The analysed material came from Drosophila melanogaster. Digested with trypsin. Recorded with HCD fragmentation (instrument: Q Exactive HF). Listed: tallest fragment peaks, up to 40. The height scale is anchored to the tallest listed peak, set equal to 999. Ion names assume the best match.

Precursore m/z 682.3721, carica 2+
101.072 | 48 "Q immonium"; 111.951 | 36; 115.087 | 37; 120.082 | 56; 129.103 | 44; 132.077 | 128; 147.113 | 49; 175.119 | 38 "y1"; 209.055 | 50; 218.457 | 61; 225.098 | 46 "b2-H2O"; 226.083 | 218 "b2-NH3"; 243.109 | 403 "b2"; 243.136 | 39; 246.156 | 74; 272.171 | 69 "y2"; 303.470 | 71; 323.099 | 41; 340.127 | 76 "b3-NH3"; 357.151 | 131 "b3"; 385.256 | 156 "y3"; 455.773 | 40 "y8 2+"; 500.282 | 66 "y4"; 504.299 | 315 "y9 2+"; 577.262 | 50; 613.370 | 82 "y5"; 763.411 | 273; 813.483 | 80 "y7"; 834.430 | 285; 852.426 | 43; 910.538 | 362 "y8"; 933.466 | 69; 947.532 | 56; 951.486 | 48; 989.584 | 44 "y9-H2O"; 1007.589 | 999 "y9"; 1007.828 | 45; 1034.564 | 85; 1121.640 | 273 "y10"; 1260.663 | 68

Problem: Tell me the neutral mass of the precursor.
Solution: 1362.730 Da, from (m/z − 1.00728) × 2.

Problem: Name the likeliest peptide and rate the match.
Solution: NQNPPSLLDLPR, probability 0.99